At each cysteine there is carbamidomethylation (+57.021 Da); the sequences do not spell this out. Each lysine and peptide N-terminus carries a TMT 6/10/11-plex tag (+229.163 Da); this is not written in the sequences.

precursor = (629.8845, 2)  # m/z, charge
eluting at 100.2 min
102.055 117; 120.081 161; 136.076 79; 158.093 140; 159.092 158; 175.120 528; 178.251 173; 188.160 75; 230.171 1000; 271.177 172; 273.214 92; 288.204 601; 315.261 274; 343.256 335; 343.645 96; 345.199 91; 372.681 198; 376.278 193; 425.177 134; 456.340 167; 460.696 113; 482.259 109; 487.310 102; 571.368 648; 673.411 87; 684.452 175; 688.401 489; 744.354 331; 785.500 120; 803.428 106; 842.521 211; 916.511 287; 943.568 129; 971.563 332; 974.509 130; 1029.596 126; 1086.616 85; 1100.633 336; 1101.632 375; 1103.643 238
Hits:
1) ILDLTGEIR - 99%
Modified residues: only the fixed ones
Theoretical neutral mass: 1257.7495 Da
Error: +3.9 ppm
Matched intensity: 63%
Bonds covered: 8 of 8
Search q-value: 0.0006
Source protein: GntR domain protein (Dhaf_4413, B8FVL6)
Location: 173-181
Observed mass: 1257.754 Da
Peptide ends: one end was not made by the enzyme
Peaks accounted for:
175.120	y1
288.204	y2
688.401	y6
803.428	y7
916.511	y8
343.256	b1
456.340	b2
571.368	b3
684.452	b4
785.500	b5
842.521	b6
971.563	b7
158.093	y1-NH3
271.177	y2-NH3
315.261	a1
943.568	a7
102.055	Imm-E
230.171	cleaved tag

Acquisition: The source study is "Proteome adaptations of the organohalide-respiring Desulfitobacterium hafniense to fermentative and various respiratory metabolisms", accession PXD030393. The sample comes from Desulfitobacterium hafniense DCB-2. The sample: strain: DCB-2; material: cells; extract: OFF-Gel peptide fraction; fraction: 01. Enzyme used for proteolysis: trypsin. Instrument = Orbitrap Fusion Lumos; fragmentation = HCD.